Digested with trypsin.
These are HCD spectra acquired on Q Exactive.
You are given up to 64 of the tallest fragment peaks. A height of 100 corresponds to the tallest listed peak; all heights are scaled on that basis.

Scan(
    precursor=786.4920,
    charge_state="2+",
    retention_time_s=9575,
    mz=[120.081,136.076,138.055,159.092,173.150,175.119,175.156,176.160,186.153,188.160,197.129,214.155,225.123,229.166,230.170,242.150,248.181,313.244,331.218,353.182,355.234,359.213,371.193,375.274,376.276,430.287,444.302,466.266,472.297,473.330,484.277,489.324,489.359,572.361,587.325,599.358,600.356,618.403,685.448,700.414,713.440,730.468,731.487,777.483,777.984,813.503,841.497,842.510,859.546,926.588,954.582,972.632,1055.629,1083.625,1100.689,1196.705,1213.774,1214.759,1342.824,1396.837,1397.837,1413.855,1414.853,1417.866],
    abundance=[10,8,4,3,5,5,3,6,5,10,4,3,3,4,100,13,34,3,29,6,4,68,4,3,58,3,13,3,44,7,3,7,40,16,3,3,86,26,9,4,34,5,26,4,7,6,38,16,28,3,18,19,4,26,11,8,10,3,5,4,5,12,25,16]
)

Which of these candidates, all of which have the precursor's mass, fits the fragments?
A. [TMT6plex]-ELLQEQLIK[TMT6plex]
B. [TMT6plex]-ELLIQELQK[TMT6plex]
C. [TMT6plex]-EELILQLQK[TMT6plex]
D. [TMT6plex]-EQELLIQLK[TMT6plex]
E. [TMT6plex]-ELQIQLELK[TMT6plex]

E

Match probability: 99%
Assignments: 376.276 -> y1; 489.359 -> y2; 618.403 -> y3; 731.487 -> y4; 859.546 -> y5; 972.632 -> y6; 1100.689 -> y7; 1213.774 -> y8; 359.213 -> b1; 472.297 -> b2; 600.356 -> b3; 713.440 -> b4; 841.497 -> b5; 954.582 -> b6; 1083.625 -> b7; 1196.705 -> b8; 331.218 -> a1; 444.302 -> a2; 572.361 -> a3; 685.448 -> a4; 813.503 -> a5; 926.588 -> a6; 1055.629 -> a7; 777.483 -> p-H2O^2+; 777.984 -> p-NH3^2+; 214.155 -> internal LQ-CO; 242.150 -> internal LQ; 353.182 -> internal QLE-H2O; 355.234 -> internal LQI; 371.193 -> internal QLE; 484.277 -> internal IQLE; 230.170 -> tag ion